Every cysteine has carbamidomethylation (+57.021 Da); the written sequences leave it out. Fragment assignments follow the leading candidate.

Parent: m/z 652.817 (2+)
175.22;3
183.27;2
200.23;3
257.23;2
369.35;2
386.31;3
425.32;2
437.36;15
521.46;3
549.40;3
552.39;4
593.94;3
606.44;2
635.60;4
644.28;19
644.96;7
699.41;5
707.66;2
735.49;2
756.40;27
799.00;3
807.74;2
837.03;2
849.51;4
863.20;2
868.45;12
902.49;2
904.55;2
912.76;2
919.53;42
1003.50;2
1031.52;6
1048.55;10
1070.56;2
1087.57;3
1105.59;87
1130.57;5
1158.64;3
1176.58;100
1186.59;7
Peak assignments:
y1 +R: 175.22
y3 +YV: 437.36
y4 +D: 552.39
y5 +F: 699.41
y6 +G: 756.40
y7 +Y: 919.53
y8 +E: 1048.55
y9 +G: 1105.59
y10 +A: 1176.58
b2 +KA: 200.23
b4 +GE: 386.31
b5 +Y: 549.40
b6 +G: 606.44
b8 +FD: 868.45
b10 +YV: 1130.57
y7-NH3: 902.49
y9-H2O: 1087.57
y10-H2O: 1158.64
b2-NH3: 183.27
b4-NH3: 369.35
b7-H2O: 735.49
a5: 521.46
ID: KAGEYGFDYVR (0.99)
Mods: none; Elemental formula: C60H85N15O18; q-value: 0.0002; Stretches of unproven order: Y9-V10

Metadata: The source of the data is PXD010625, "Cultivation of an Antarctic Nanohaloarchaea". Proteolytic enzyme: trypsin. These spectra were measured on Orbitrap Fusion Lumos. Fragment m/z values are accurate only to about 0.5.